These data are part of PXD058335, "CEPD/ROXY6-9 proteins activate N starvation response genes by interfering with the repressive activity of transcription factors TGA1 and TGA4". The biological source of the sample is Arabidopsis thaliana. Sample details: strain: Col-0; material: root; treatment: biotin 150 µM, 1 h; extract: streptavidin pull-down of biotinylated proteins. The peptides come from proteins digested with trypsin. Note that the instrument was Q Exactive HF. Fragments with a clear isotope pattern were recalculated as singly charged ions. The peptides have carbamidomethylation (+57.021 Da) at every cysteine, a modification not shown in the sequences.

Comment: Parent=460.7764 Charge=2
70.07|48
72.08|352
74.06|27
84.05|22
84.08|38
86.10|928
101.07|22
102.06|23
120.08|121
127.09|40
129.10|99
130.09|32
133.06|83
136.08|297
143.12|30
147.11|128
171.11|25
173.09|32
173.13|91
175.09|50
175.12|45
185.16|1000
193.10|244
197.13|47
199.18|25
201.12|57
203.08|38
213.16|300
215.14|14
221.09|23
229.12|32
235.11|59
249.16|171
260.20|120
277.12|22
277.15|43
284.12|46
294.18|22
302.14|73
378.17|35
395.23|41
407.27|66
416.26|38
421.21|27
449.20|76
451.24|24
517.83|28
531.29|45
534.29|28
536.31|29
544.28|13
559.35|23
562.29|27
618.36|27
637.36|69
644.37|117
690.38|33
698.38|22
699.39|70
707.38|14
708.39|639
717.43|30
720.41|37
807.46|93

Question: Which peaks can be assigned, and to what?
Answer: y1 (147.11), y2 (260.20), y3 (407.27), y4 (536.31), y5 (637.36), y6 (708.39), y7 (807.46), b2 (213.16), y1-18 (129.10), y1-17 (130.09), y6-18 (690.38), y7-18^2+ (395.23), a2 (185.16), int VA-28 (143.12), int VA (171.11), int AT (173.09), int EF (277.12), int ATE-18 (284.12), int ATE (302.14), int TEF (378.17), int ATEF (449.20), V immonium (72.08), T immonium (74.06), E-18 immonium (84.05), K-17 immonium (84.08), L/I immonium (86.10), E immonium (102.06), F immonium (120.08)

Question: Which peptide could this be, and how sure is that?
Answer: LVATEFLK 99%

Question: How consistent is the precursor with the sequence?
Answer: +0.4 ppm, based on a calculated m/z of 460.7762.